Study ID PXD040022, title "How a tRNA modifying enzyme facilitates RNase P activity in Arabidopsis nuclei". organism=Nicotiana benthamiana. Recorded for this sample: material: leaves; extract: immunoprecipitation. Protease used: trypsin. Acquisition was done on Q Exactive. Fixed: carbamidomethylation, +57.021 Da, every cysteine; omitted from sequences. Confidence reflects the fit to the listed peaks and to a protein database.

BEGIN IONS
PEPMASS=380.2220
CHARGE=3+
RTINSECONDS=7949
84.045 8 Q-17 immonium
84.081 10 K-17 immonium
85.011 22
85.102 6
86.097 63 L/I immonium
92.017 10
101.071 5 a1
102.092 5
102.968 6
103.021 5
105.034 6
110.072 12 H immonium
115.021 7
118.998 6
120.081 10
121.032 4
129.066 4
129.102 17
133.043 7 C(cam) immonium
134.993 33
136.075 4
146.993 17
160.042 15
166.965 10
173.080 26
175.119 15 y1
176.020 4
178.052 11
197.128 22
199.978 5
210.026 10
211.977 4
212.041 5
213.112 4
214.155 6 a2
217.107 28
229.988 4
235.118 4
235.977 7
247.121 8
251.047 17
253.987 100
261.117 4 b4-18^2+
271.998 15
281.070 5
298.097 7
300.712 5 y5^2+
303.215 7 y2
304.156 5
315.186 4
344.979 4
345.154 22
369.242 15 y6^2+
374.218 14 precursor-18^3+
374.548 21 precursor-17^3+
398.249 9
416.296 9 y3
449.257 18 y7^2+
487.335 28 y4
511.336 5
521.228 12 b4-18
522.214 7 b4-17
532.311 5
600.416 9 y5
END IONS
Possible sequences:
1. QICHIALKR (confidence 99%)
Modifications: only the fixed ones; Elemental formula: C49H87N17O12S; Precursor mass error: +0.1 ppm; Order not shown by the fragments: Q1-I2